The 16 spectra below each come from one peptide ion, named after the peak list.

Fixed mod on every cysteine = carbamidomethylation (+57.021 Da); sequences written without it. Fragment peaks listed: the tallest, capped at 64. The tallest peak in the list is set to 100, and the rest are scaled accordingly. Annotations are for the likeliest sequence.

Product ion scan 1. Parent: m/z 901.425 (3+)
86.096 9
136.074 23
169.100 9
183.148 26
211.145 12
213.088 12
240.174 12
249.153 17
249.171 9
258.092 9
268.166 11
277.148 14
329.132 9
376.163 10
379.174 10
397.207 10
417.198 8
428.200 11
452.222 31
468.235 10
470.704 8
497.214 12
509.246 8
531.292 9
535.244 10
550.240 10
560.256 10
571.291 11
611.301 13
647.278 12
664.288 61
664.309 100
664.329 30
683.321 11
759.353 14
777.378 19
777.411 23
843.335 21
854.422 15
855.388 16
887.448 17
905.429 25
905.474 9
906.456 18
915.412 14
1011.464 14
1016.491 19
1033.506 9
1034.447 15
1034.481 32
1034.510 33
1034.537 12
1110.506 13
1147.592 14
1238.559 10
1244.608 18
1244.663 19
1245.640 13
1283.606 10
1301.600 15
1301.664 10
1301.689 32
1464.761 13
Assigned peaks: {"452.22": "y3 +YNR", "664.31": "y5 +PD", "777.38": "y6 +L", "1034.48": "y8 +EQ", "1147.59": "y9 +I", "1244.61": "y10 +P", "1301.66": "y11 +G", "843.34": "b6", "1110.51": "b9 +PAV", "1238.56": "b11 +AG", "647.28": "y5-17", "887.45": "y7-18", "1016.49": "y8-18", "268.17": "int PAV", "329.13": "int CPA", "397.21": "int GPIE", "428.20": "int CPAV", "86.10": "imm. L/I", "136.07": "imm. Y"}
Putative IDs:
1) YIYDQCPAVAGYGPIEQLPDYNR | 0.90
Mods: only the fixed ones; Theoretical neutral mass: 2701.2483 Da; Bonds covered: 10 of 22; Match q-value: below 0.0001; Taxon: Homo sapiens; Observed mass: 2701.253 Da; Order not shown by the fragments: Y1-C6, P7-V9, A10-G11, E16-Q17, P19-D20, Y21-R23

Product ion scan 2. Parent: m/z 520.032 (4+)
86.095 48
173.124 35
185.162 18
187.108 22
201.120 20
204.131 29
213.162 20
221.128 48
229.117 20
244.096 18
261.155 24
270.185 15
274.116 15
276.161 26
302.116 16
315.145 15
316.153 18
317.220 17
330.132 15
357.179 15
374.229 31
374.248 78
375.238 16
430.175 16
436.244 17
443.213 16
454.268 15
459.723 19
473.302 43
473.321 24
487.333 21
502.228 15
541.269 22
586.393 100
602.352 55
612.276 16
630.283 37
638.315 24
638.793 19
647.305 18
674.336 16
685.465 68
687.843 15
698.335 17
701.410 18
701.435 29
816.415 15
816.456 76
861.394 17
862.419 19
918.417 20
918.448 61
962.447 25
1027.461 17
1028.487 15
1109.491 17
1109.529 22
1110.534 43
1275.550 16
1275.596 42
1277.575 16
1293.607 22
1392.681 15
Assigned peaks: {"204.13": "y2 +GK", "317.22": "y3 +L", "374.25": "y4 +G", "473.30": "y5 +V", "586.39": "y6 +L", "685.47": "y7 +V", "962.45": "b8", "1109.49": "b9 +F", "1293.61": "b11 +PS", "647.31": "b11^2", "1392.68": "b12 +V", "187.11": "y2-17", "1275.60": "b11-18", "638.79": "b11-17^2", "687.84": "b12-18^2", "221.13": "a2", "270.19": "int LVG", "86.10": "imm. L/I"}
Putative IDs:
1) TFYGLHQDFPSVVLVGLGK | 0.90
Mods: none; Theoretical neutral mass: 2076.1044 Da; Bonds covered: 9 of 18; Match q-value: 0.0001; Taxon: Homo sapiens; Observed mass: 2076.099 Da; Order not shown by the fragments: T1-D8, P10-S11, G18-K19

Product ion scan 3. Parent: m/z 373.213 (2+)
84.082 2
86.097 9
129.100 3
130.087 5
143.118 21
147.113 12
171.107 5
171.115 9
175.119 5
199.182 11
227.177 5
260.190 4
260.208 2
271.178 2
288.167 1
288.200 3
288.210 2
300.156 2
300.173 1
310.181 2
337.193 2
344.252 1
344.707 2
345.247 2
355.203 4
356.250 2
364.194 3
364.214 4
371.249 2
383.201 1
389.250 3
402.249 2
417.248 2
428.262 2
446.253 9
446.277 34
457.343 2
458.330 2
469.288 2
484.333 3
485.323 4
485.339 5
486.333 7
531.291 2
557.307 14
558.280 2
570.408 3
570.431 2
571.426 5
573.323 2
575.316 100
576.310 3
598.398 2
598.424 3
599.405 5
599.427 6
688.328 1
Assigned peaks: {"175.12": "y1 +R", "288.20": "y2 +I", "389.25": "y3 +T", "446.28": "y4 +G", "575.32": "y5 +E", "344.71": "y6^2 +L", "171.12": "b2 +GL", "300.16": "b3 +E", "271.18": "y2-17", "428.26": "y4-18", "557.31": "y5-18", "558.28": "y5-17", "143.12": "a2", "364.21": "precursor-18^2", "86.10": "imm. L/I"}
Putative IDs:
1) GLEGTIR | 0.95
Mods: none; Theoretical neutral mass: 744.4130 Da; Bonds covered: 6 of 6; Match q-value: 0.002; Observed mass: 744.411 Da; Order not shown by the fragments: none

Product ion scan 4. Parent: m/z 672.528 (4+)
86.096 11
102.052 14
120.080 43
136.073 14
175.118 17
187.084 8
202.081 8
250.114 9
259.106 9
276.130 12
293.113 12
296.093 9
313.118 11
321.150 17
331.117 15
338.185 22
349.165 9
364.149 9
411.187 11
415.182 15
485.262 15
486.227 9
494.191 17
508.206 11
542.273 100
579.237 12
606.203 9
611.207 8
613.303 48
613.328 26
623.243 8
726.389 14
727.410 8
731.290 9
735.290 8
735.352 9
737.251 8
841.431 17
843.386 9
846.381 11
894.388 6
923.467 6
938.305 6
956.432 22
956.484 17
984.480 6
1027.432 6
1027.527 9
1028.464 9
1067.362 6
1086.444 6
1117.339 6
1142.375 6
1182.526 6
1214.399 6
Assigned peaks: {"175.12": "y1 +R", "338.19": "y2 +Y", "542.27": "y4 +GF", "613.30": "y5 +A", "726.39": "y6 +L", "841.43": "y7 +D", "956.43": "y8 +D", "494.19": "b4", "623.24": "b5 +E", "321.15": "y2-17", "313.12": "b3-18", "606.20": "b5-17", "737.25": "b6-17", "938.31": "b8-18", "1067.36": "b9-18", "293.11": "int YE", "364.15": "int SEF", "415.18": "int LADD", "508.21": "int SQYE", "86.10": "imm. L/I", "120.08": "imm. F", "136.07": "imm. Y"}
Putative IDs:
1) DSQYEMDSEFEGELADDLAGFYR | 0.90
Mods: none; Theoretical neutral mass: 2686.1017 Da; Bonds covered: 9 of 22; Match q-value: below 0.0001; Taxon: Homo sapiens; Observed mass: 2686.083 Da; Order not shown by the fragments: D1-Y4, M6-A15, G20-F21

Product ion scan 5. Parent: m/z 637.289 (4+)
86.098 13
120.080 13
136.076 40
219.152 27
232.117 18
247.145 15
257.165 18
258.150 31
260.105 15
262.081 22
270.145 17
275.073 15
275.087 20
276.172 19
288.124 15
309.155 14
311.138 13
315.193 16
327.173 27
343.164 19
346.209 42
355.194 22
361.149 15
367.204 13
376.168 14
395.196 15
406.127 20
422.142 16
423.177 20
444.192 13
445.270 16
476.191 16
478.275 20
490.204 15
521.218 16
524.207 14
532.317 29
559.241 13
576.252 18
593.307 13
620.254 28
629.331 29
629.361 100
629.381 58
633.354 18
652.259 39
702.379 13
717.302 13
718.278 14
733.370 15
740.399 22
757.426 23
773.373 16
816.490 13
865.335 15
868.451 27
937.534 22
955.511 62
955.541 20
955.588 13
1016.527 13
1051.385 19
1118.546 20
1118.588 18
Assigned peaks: {"346.21": "y3 +AQK", "445.27": "y4 +V", "532.32": "y5 +S", "629.36": "y6 +P", "757.43": "y7 +Q", "955.51": "y9 +PT", "1118.59": "y10 +Y", "247.15": "b2 +VF", "521.22": "b4 +CN", "652.26": "b5 +M", "258.15": "y2-17", "740.40": "y7-17", "865.34": "b7-17", "1051.39": "b9-17", "219.15": "a2", "120.08": "imm. F", "136.08": "imm. Y"}
Putative IDs:
1) VFCNMETGETCVYPTQPSVAQK | 0.90
Mods: only the fixed ones; Theoretical neutral mass: 2545.1287 Da; Bonds covered: 10 of 21; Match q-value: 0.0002; Taxon: Homo sapiens; Observed mass: 2545.127 Da; Order not shown by the fragments: V1-F2, C3-N4, E6-V12, P14-T15, A20-K22

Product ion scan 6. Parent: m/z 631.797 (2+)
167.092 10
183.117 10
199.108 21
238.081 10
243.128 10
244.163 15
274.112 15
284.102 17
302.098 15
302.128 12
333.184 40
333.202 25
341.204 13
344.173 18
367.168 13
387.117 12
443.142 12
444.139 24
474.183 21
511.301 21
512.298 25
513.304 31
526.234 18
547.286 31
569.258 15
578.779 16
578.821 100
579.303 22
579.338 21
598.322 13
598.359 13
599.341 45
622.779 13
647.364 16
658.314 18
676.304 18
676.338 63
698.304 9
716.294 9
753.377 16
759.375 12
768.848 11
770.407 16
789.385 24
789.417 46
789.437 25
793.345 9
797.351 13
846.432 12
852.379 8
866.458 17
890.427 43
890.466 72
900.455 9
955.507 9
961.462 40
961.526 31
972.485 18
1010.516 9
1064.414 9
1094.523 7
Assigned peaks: {"333.18": "y3 +GTR", "547.29": "y5 +VD", "676.34": "y6 +E", "789.42": "y7 +L", "890.47": "y8 +T", "302.10": "b3 +DGE", "474.18": "b5 +AT", "658.31": "y6-18", "569.26": "b6-18", "698.30": "b7-18"}
Putative IDs:
1) DGEATLEVDGTR | 0.99
Mods: none; Theoretical neutral mass: 1261.5786 Da; Bonds covered: 6 of 11; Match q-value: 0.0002; Taxon: Homo sapiens; Observed mass: 1261.579 Da; Order not shown by the fragments: D1-E3, V8-D9, G10-R12

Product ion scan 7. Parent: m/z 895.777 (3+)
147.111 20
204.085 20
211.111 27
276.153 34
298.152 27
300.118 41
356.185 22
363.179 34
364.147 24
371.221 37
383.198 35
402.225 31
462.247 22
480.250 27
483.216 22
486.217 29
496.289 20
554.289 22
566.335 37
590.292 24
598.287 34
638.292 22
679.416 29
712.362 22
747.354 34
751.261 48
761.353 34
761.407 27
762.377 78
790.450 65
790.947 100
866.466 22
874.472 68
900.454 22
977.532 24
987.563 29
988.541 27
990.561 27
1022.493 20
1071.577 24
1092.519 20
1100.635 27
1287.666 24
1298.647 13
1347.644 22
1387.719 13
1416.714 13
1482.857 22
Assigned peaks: {"147.11": "y1 +K", "276.15": "y2 +E", "874.47": "y8", "987.56": "y9 +L", "1100.64": "y10 +L", "790.45": "y15^2", "751.26": "b6", "790.95": "y15^2 iso1"}
Putative IDs:
1) DDCFNVNIQPPVGELLLPVAMSEK | 0.90
Mods: only the fixed ones; Theoretical neutral mass: 2684.3190 Da; Bonds covered: 7 of 23; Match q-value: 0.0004; Taxon: Homo sapiens; Observed mass: 2684.309 Da; Order not shown by the fragments: D1-V6, N7-Q9, P10-E14, L17-S22

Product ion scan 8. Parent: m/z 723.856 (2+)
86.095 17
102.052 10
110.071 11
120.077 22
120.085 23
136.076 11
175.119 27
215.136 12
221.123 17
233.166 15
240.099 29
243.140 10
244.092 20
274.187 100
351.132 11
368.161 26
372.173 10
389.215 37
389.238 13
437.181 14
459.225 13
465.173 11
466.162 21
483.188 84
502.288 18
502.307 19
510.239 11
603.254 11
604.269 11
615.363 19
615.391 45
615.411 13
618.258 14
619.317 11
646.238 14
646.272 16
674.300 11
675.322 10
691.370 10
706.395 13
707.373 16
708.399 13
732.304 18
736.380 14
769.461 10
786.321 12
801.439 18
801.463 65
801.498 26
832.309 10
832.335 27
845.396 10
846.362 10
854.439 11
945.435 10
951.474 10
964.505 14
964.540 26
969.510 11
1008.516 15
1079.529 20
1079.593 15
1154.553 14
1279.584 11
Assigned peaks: {"175.12": "y1 +R", "274.19": "y2 +V", "389.22": "y3 +D", "502.31": "y4 +I", "615.39": "y5 +L", "801.46": "y6 +W", "964.54": "y7 +Y", "240.10": "b2 +[-17.0265]-QQ", "368.16": "b3 +Q", "483.19": "b4 +D", "646.24": "b5 +Y", "832.34": "b6 +W", "945.44": "b7 +L", "351.13": "b3-17", "465.17": "b4-18", "466.16": "b4-17", "618.26": "a5", "244.09": "int QD", "86.10": "imm. L/I", "136.08": "imm. Y"}
Putative IDs:
1) [-17.0265]-QQQDYWLIDVR | 0.99
Mods: cyclisation to pyroglutamate on the N-terminus; Theoretical neutral mass: 1445.6939 Da; Bonds covered: 9 of 10; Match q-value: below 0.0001; Taxon: Homo sapiens; Observed mass: 1445.697 Da; Order not shown by the fragments: Q1-Q2

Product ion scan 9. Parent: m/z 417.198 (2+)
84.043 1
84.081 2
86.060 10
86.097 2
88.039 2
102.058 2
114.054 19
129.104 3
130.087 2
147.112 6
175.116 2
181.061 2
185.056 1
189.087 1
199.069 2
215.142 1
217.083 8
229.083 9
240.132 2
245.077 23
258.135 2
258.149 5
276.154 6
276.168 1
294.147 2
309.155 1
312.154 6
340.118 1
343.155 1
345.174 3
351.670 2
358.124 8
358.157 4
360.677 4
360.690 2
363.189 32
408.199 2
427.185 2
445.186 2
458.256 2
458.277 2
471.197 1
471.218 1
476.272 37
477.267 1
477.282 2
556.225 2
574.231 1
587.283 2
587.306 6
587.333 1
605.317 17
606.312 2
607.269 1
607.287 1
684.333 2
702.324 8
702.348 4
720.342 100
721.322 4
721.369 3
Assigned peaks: {"147.11": "y1 +K", "276.15": "y2 +E", "363.19": "y3 +S", "476.27": "y4 +L", "605.32": "y5 +E", "720.34": "y6 +D", "360.68": "y6^2", "114.05": "b1 +[+42.0106]-A", "229.08": "b2 +D", "358.12": "b3 +E", "471.22": "b4 +L", "129.10": "y1-18", "130.09": "y1-17", "258.15": "y2-18", "345.17": "y3-18", "458.26": "y4-18", "587.31": "y5-18", "702.32": "y6-18", "351.67": "y6-18^2", "340.12": "b3-18", "86.06": "a1", "408.20": "precursor-18^2", "189.09": "int SE-28", "217.08": "int SE", "245.08": "int DE", "84.04": "imm. E-18", "84.08": "imm. K-17", "86.10": "imm. L/I", "88.04": "imm. D"}
Putative IDs:
1) [+42.0106]-ADELSEK | 0.99
Mods: acetylation on the N-terminus; Theoretical neutral mass: 832.3814 Da; Bonds covered: 6 of 6; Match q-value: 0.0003; Taxon: Homo sapiens; Observed mass: 832.381 Da; Order not shown by the fragments: none

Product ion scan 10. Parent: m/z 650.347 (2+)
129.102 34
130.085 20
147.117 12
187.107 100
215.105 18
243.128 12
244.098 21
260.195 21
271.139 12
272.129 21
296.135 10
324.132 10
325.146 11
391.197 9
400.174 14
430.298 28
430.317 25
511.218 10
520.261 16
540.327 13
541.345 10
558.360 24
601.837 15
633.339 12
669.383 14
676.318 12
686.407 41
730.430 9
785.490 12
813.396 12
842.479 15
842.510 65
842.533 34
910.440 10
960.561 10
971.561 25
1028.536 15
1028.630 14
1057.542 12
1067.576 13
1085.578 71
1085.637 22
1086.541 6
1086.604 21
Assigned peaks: {"260.20": "y2 +LK", "430.30": "y4 +GL", "558.36": "y5 +Q", "686.41": "y6 +Q", "785.49": "y7 +V", "842.51": "y8 +G", "971.56": "y9 +E", "1085.58": "y11 +GG", "215.11": "b2 +DV", "272.13": "b3 +G", "129.10": "y1-18", "130.09": "y1-17", "541.35": "y5-17", "669.38": "y6-17", "1067.58": "y11-18", "187.11": "a2"}
Putative IDs:
1) DVGGEGVQQGLLK | 0.99
Mods: none; Theoretical neutral mass: 1298.6830 Da; Bonds covered: 9 of 12; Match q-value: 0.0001; Taxon: Homo sapiens; Observed mass: 1298.679 Da; Order not shown by the fragments: D1-V2, G10-L11, L12-K13

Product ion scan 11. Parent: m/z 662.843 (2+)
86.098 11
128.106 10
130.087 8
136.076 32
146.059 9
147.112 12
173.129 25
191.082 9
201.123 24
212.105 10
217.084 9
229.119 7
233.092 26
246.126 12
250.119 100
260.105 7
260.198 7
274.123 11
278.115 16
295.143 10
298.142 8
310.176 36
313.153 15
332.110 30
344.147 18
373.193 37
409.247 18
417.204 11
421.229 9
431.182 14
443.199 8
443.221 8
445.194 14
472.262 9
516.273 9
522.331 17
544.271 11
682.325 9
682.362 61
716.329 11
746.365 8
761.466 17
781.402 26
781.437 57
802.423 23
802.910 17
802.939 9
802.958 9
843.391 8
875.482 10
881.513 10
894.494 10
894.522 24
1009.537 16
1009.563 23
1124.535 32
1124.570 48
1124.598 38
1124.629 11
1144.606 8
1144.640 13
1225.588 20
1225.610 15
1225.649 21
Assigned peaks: {"147.11": "y1 +K", "310.18": "y2 +Y", "409.25": "y3 +V", "522.33": "y4 +L", "682.36": "y5 +C", "781.44": "y6 +V", "894.52": "y7 +L", "1009.54": "y8 +D", "1124.57": "y9 +D", "1225.61": "y10 +T", "201.12": "b2 +VT", "431.18": "b4 +DD", "544.27": "b5 +L", "130.09": "y1-17", "298.14": "b3-18", "173.13": "a2", "332.11": "int TDD", "344.15": "int DDL", "373.19": "int LVC", "445.19": "int TDDL", "472.26": "int VCLV", "86.10": "imm. L/I", "136.08": "imm. Y"}
Putative IDs:
1) VTDDLVCLVYK | 0.99
Mods: only the fixed ones; Theoretical neutral mass: 1323.6744 Da; Bonds covered: 10 of 10; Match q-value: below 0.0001; Taxon: Homo sapiens; Observed mass: 1323.671 Da; Order not shown by the fragments: none

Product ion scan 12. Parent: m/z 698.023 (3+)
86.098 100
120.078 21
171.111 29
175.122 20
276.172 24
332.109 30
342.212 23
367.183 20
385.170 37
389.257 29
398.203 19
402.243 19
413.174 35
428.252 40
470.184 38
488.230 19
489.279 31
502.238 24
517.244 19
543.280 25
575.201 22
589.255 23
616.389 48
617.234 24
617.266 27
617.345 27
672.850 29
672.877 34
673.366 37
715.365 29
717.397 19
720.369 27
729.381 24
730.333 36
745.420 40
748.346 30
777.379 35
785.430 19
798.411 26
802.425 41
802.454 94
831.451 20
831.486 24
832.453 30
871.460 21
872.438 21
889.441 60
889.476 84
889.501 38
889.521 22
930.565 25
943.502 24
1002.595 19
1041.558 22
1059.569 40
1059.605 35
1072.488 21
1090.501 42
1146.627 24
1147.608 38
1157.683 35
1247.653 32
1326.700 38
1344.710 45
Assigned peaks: {"276.17": "y2 +TR", "389.26": "y3 +I", "616.39": "y5 +NL", "745.42": "y6 +E", "802.45": "y7 +G", "889.48": "y8 +S", "1059.57": "y10 +GL", "1146.63": "y11 +S", "1247.65": "y12 +T", "1344.71": "y13 +P", "672.85": "y13^2", "831.45": "y16^2 +GFI", "332.11": "b3 +ESD", "748.35": "b7", "1090.50": "b11", "785.43": "y7-17", "871.46": "y8-18", "872.44": "y8-17", "1041.56": "y10-18", "1326.70": "y13-18", "413.17": "b4-18", "470.18": "b5-18", "617.27": "b6-18", "730.33": "b7-18", "1072.49": "b11-18", "171.11": "int GL", "543.28": "int PTSGLS", "86.10": "imm. L/I", "120.08": "imm. F"}
Putative IDs:
1) ESDVGFIPTSGLSGENLITR | 0.99
Mods: none; Theoretical neutral mass: 2091.0484 Da; Bonds covered: 13 of 19; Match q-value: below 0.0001; Taxon: Homo sapiens; Observed mass: 2091.047 Da; Order not shown by the fragments: E1-D3, G5-I7, N16-L17, T19-R20

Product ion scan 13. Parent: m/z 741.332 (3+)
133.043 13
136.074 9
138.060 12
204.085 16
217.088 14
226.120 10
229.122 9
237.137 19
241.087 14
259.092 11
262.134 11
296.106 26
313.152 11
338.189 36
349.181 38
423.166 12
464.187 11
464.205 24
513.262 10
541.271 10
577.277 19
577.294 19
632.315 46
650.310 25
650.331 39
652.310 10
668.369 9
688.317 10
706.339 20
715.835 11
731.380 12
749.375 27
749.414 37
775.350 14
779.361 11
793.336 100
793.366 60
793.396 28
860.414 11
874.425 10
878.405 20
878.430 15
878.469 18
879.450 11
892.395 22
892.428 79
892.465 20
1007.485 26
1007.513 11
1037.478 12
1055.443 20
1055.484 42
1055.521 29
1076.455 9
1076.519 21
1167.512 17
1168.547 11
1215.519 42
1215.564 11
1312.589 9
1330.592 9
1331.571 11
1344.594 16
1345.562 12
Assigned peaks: {"349.18": "y3 +SDK", "464.21": "y4 +D", "577.28": "y5 +L", "706.34": "y6 +E", "793.37": "y7 +S", "892.43": "y8 +V", "1055.48": "y9 +Y", "1215.52": "y10 +C", "1344.59": "y11 +E", "237.14": "b2 +VH", "338.19": "b3 +T", "650.33": "b7", "878.43": "b9 +VE", "1007.49": "b10 +E", "1167.51": "b11 +C", "1330.59": "b12 +Y", "688.32": "y6-18", "775.35": "y7-18", "874.43": "y8-18", "1037.48": "y9-18", "632.32": "b7-18", "731.38": "b8-18", "860.41": "b9-18", "1312.59": "b12-18", "259.09": "int EE", "313.15": "int PSGA", "133.04": "imm. C(cam)", "136.07": "imm. Y"}
Putative IDs:
1) VHTPSGAVEECYVSELDSDK | 0.99
Mods: only the fixed ones; Theoretical neutral mass: 2220.9845 Da; Bonds covered: 12 of 19; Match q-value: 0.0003; Taxon: Homo sapiens; Observed mass: 2220.974 Da; Order not shown by the fragments: V1-H2, P4-A7, V8-E9, S18-K20

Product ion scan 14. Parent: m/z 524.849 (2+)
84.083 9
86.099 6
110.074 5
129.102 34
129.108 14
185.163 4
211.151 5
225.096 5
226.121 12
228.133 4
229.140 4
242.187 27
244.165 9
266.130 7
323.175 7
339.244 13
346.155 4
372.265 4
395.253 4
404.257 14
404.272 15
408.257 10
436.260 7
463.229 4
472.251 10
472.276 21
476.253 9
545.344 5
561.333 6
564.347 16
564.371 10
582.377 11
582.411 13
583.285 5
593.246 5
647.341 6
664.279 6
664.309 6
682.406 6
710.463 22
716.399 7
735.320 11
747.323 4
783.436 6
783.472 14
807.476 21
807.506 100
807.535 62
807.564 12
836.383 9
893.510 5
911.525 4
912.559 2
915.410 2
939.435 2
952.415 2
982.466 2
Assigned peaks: {"244.17": "y2 +PK", "372.27": "y3 +K", "710.46": "y7", "807.51": "y8 +P", "404.26": "y8^2", "242.19": "b2 +LK", "339.24": "b3 +P", "564.35": "b6 +GAP", "129.10": "y1-18", "226.12": "int PGA", "86.10": "imm. L/I"}
Putative IDs:
1) LKPGAPLKPK | 0.95
Mods: none; Theoretical neutral mass: 1047.6805 Da; Bonds covered: 5 of 9; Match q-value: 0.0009; Taxon: Homo sapiens; Observed mass: 1047.683 Da; Order not shown by the fragments: L1-K2, G4-P6, P9-K10

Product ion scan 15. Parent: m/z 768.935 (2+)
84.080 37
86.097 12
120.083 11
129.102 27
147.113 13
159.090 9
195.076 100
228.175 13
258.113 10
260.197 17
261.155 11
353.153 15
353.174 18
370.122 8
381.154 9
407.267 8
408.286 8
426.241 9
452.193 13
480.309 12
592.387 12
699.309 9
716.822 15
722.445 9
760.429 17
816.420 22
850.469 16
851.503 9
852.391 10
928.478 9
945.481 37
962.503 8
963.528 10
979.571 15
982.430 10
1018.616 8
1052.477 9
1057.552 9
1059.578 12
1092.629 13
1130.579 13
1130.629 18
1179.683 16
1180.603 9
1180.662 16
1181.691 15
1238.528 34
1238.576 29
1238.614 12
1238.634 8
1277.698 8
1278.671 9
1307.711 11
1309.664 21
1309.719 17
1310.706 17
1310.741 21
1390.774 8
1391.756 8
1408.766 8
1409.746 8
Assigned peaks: {"147.11": "y1 +K", "260.20": "y2 +I", "851.50": "y7", "1309.72": "y11", "1408.77": "y12 +V", "1180.60": "b10", "1390.77": "b12 +PI", "129.10": "y1-18", "963.53": "y8-17", "1391.76": "y12-17", "760.43": "precursor-17^2", "84.08": "imm. K-17", "86.10": "imm. L/I"}
Putative IDs:
1) KVNSQEIHMLPIK | 0.90
Mods: none; Theoretical neutral mass: 1535.8494 Da; Bonds covered: 6 of 12; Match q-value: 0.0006; Taxon: Homo sapiens; Observed mass: 1535.855 Da; Order not shown by the fragments: N3-E6, I7-L10

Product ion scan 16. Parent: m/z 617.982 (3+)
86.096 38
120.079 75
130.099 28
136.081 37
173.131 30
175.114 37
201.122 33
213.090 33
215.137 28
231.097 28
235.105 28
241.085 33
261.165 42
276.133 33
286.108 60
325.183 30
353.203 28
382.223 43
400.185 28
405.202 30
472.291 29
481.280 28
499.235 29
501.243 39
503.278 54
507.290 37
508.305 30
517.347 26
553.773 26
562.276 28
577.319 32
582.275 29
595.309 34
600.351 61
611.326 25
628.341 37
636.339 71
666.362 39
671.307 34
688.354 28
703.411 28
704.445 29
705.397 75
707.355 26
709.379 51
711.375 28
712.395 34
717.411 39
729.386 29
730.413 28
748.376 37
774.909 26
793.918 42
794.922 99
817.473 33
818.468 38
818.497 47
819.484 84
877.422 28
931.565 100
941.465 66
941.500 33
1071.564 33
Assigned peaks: {"507.29": "y4", "636.34": "y5 +E", "562.28": "y9^2", "325.18": "b3 +LPN", "481.28": "b5 +GV", "628.34": "b6 +F", "729.39": "b7 +T", "941.47": "b9 +PD", "611.33": "b6-17", "711.38": "b7-18", "600.35": "a6", "86.10": "imm. L/I", "120.08": "imm. F"}
Putative IDs:
1) LPNGVFTPDFQEFVNK | 0.90
Mods: none; Theoretical neutral mass: 1850.9203 Da; Bonds covered: 7 of 15; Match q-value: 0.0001; Taxon: Homo sapiens; Observed mass: 1850.924 Da; Order not shown by the fragments: L1-N3, G4-V5, P8-D9, F10-Q11, F13-K16

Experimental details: The sample was prepared from Homo sapiens. Deep one-shot shotgun proteome profiling of an adult human dermal fibroblast cell line using a two-meter monolithic silica C18 capillary column without prefractionation. Triplicate measurements were merged to build a customised protein database for a project on iPS cells. Enzymatic digestion was performed using trypsin. Mass spectrometer: TripleTOF 5600.